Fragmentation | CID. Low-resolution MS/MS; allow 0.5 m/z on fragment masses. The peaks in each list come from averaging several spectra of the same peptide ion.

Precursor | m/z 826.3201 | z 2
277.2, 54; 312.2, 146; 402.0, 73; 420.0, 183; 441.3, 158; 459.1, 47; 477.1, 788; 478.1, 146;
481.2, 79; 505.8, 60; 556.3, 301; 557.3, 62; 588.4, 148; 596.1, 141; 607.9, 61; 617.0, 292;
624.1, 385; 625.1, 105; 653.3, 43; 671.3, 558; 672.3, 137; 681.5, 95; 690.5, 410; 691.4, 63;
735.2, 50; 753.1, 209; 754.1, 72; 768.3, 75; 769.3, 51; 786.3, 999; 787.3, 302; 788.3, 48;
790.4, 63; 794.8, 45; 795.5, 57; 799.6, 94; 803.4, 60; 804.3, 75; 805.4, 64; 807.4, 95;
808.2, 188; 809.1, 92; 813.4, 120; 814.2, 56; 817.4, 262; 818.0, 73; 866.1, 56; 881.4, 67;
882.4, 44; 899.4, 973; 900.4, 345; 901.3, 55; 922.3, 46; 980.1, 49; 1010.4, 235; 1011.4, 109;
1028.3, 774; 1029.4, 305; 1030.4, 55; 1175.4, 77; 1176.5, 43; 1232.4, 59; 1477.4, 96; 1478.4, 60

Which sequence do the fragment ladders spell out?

Precursor neutral mass is 1650.626 Da (m/z 826.3201, charge state 2+).

y ions in order from the C-terminus, measured from water plus a proton (19.018):
y2 312.2: +293.2 = a gap that could be H + R
y3 441.3: +129.1 = E
y4 556.3: +115.0 = D
y5 671.3: +115.0 = D
y6 786.3: +115.0 = D
y7 899.4: +113.1 = L/I
y8 1028.3: +128.9 = E
y9 1175.4: +147.1 = F
y10 1232.4: +57.0 = G
Whole peptide (MH+) minus the last y ion: 419.2 = a stretch of undetermined residues

The b ions, taken from the N-terminus, build up from a proton (1.007):
b? 420.0: +419.0 = a stretch of undetermined residues
b? 477.1: +57.1 = G
b? 624.1: +147.0 = F
b? 753.1: +129.0 = E
b? 1477.4: +724.3 = a stretch of undetermined residues
Beyond the last b ion, up to the whole peptide (MH+, less water): 156.2 = R

Across the two ladders, b 1477.4 to the complement of y 312.2: 137.0 = H

From these steps alone: <gap 419.0>GFELDDDEHR. L = Leu or Ile.

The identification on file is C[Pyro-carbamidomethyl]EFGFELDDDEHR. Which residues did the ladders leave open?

The gap of 419.0 is C[Pyro-carbamidomethyl]EF, calculated 419.115.
The whole peptide comes to 1650.626 Da, against 1650.626 measured.

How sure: 99%
Interpreted peaks:
312.2  y2
402.0  b3-H2O
420.0  b3
441.3  y3
459.1  b4-H2O
477.1  b4
478.1  b4 isotope
556.3  y4
557.3  y4 isotope
588.4  y9++
596.1  a5
617.0  y10++
624.1  b5
625.1  b5 isotope
653.3  y5-H2O
671.3  y5
672.3  y5 isotope
681.5  y11-H2O++
690.5  y11++
735.2  b6-H2O
753.1  b6
754.1  b6 isotope
768.3  y6-H2O
786.3  y6
787.3  y6 isotope
817.4  precursor-H2O++
881.4  y7-H2O
899.4  y7
900.4  y7 isotope
1010.4  y8-H2O
1011.4  y8-H2O isotope
1028.3  y8
1029.4  y8 isotope
1175.4  y9
1176.5  y9 isotope
1232.4  y10
1477.4  b12
1478.4  b12 isotope